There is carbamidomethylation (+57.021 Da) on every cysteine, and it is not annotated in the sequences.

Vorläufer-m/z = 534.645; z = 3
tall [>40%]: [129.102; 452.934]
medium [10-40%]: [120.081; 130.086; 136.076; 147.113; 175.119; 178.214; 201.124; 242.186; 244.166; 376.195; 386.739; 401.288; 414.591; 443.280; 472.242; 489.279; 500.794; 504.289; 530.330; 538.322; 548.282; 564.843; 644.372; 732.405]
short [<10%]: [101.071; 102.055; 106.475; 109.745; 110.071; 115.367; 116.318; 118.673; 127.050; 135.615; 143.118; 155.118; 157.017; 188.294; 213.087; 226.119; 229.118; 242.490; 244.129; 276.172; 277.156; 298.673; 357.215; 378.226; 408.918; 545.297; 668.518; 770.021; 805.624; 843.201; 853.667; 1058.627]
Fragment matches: none
Proposed peptides: unidentified
Observed mass: 1600.913 Da

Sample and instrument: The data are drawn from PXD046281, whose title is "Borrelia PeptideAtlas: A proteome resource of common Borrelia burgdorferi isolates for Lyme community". The specimen is from Borreliella burgdorferi. The sample: run type: fraction series; strain: B31-5A4; extract: total proteome, high pH reversed-phase fractionation; fraction: fraction 4.